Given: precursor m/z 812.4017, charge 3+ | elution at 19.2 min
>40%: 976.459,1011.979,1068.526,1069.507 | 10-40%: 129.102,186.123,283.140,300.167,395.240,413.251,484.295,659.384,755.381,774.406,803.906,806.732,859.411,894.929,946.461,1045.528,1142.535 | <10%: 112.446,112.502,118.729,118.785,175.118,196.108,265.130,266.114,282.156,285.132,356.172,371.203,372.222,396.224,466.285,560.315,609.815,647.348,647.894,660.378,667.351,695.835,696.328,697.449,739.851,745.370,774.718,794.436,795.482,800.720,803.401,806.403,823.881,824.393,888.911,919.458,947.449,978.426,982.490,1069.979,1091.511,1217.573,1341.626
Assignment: NGKLAYAATRGDGDVGDDVTANVR (secure)
Formula: C100H163N33O38
Protein match: DNA ligase (ligA, B2UL69)
Residues: 174-197
Order taken from the database: N1-G2, A8-D12, G13-D14, G16-D17, T20-V23
Ions assigned:
| m/z | ion |
|---|---|
| 175.118 | y1 |
| 560.315 | y5 |
| 659.384 | y6 |
| 774.406 | y7 |
| 946.461 | y9 |
| 1045.528 | y10 |
| 1217.573 | y12 |
| 859.411 | y17(2+) |
| 894.929 | y18(2+) |
| 976.459 | y19(2+) |
| 1011.979 | y20(2+) |
| 1068.526 | y21(2+) |
| 755.381 | y22(3+) |
| 300.167 | b3 |
| 413.251 | b4 |
| 647.348 | b6 |
| 609.815 | b12(2+) |
| 695.835 | b14(2+) |
| 745.370 | b15(2+) |
| 888.911 | b18(2+) |
| 371.203 | y3-NH3 |
| 1142.535 | y11-H2O |
| 282.156 | b3-H2O |
| 283.140 | b3-NH3 |
| 395.240 | b4-H2O |
| 396.224 | b4-NH3 |
| 806.403 | parent-H2O(3+) |
| 806.732 | parent-NH3(3+) |
| 186.123 | GK internal |

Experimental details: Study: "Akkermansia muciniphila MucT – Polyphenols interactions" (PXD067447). The sample is from Akkermansia muciniphila ATCC BAA-835. The sample: strain: MucT (ATCC BAA-835); material: cells; medium: basal medium; treatment: vehicle control; time: 21 h. Enzyme: trypsin. Measured on Orbitrap Exploris 480 (HCD).